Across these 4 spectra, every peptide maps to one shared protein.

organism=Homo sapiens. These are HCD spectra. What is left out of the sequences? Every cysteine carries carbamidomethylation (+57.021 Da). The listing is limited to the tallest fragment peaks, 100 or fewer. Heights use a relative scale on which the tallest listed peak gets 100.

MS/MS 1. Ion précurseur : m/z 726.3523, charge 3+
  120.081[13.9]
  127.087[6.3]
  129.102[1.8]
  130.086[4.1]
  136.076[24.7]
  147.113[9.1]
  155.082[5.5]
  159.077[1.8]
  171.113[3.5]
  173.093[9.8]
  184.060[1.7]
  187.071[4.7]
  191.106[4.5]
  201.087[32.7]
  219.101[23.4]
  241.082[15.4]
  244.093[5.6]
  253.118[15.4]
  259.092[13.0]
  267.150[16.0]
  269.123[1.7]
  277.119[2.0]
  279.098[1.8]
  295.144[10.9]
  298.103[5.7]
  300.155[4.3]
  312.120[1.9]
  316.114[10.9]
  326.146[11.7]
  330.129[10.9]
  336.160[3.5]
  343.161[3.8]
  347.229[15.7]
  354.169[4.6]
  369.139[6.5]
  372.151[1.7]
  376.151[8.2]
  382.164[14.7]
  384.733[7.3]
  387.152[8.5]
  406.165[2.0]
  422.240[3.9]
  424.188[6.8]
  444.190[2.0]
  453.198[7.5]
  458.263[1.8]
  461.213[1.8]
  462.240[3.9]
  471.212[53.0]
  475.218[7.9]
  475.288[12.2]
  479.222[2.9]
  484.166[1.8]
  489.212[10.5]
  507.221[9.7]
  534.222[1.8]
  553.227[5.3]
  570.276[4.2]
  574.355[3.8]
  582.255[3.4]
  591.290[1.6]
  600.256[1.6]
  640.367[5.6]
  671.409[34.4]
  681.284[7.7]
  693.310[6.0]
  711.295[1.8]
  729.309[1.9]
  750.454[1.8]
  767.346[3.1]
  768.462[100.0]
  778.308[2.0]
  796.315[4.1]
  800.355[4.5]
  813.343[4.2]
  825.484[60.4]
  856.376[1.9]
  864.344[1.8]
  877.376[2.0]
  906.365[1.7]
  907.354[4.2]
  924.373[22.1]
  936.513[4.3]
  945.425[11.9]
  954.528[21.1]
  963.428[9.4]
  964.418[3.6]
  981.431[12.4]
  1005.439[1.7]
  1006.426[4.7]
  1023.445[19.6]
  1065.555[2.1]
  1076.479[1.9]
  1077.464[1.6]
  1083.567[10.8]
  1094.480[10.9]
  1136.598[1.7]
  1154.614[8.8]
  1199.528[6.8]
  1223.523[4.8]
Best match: FFEEQDQVAEEGPPVQSLK (confidence 0.99)
Peak identities:
y1	147.113
y3	347.229
y4	475.288
y5	574.355
y6	671.409
y7	768.462
y7++	384.733
y8	825.484
y9	954.528
y10	1083.567
y11	1154.614
b2	295.144
b3	424.188
b4	553.227
b5	681.284
b6	796.315
b7	924.373
b8	1023.445
b9	1094.480
b10	1223.523
y1-H2O	129.102
y1-NH3	130.086
y4-NH3	458.263
y7-H2O	750.454
y9-H2O	936.513
y10-H2O	1065.555
y11-H2O	1136.598
b6-H2O	778.308
b7-H2O	906.365
b7-NH3	907.354
b8-H2O	1005.439
a2	267.150
internal GP-CO	127.087
internal GP	155.082
internal EG-CO	159.077
internal VA	171.113
internal AE-CO	173.093
internal EG	187.071
internal AE	201.087
internal EE-H2O	241.082
internal QD	244.093
internal EE	259.092
internal FE	277.119
internal EEG-H2O	298.103
internal VAE	300.155
internal AEE-H2O	312.120
internal EEG	316.114
internal AEE	330.129
internal DQV	343.161
internal EEQ-H2O	369.139
internal QDQ	372.151
internal EEQ	387.152
internal PPVQ	422.240
internal FEEQ	534.222
immonium F	120.081

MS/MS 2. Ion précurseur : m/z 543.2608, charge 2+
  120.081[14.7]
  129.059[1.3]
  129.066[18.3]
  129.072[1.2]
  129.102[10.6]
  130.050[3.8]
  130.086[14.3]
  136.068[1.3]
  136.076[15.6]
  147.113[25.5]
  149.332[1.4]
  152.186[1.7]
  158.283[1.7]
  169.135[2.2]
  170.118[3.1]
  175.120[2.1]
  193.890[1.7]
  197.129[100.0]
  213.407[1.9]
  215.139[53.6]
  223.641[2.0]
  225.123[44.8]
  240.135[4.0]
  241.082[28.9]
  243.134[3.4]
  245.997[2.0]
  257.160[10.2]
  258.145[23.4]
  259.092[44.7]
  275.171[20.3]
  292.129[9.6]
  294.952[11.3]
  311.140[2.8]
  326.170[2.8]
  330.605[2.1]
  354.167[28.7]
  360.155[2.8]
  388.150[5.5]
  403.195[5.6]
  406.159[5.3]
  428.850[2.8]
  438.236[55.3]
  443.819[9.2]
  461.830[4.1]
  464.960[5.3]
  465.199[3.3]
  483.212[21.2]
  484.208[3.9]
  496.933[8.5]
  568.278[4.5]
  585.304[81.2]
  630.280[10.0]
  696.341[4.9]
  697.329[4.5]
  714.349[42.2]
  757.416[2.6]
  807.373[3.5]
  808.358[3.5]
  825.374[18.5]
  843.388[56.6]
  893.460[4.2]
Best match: EIEEFYQK (confidence 0.99)
Peak identities:
y1	147.113
y2	275.171
y3	438.236
y4	585.304
y5	714.349
y6	843.388
b2	243.134
y1-H2O	129.102
y1-NH3	130.086
y2-H2O	257.160
y2-NH3	258.145
y4-NH3	568.278
y5-H2O	696.341
y6-H2O	825.374
b2-H2O	225.123
b3-H2O	354.167
b4-H2O	483.212
b5-H2O	630.280
a2	215.139
internal EE-H2O	241.082
internal EE	259.092
internal YQ	292.129
internal FY	311.140
internal EEF-H2O	388.150
internal EEF	406.159
immonium F	120.081
immonium Y	136.076

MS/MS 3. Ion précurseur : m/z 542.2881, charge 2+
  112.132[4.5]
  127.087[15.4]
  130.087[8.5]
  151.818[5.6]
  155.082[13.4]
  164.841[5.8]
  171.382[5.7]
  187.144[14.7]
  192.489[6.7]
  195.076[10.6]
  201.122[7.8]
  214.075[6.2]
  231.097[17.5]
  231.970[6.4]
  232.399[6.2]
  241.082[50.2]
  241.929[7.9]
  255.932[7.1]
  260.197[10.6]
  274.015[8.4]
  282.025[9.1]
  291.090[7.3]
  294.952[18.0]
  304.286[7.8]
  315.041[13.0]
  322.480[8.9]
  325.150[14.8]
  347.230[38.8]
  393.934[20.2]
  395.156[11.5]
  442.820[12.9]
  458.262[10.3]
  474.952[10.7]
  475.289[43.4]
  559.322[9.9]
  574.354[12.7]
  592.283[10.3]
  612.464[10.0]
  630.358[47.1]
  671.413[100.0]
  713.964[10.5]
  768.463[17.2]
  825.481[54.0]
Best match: EEGPPVQSLK (confidence 0.99)
Peak identities:
y2	260.197
y3	347.230
y4	475.289
y5	574.354
y6	671.413
y7	768.463
y8	825.481
y1-NH3	130.087
y4-NH3	458.262
b2-H2O	241.082
b4-H2O	395.156
a2	231.097
internal GP-CO	127.087
internal GP	155.082
internal SL	201.122

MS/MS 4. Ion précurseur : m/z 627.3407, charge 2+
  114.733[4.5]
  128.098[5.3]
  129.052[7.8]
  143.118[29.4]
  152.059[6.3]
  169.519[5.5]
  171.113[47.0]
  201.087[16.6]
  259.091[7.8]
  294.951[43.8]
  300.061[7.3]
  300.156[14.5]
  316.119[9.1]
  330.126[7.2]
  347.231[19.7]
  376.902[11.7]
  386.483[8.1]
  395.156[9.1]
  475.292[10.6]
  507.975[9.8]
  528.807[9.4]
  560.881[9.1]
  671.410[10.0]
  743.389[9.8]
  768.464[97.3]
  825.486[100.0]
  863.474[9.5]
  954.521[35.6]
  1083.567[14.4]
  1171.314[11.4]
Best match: VAEEGPPVQSLK (confidence 0.99)
Peak identities:
y3	347.231
y4	475.292
y6	671.410
y7	768.464
y8	825.486
y9	954.521
y10	1083.567
b2	171.113
b3	300.156
a2	143.118
internal AE	201.087
internal EE	259.091

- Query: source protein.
  HCLS1-binding protein 3 (HS1BP3, Q53T59).

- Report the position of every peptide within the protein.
  EIEEFYQK (73-80), FFEEQDQVAEEGPPVQSLK (169-187), VAEEGPPVQSLK (176-187), EEGPPVQSLK (178-187).

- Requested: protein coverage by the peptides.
  The covered part amounts to 27 of 392 residues (7%).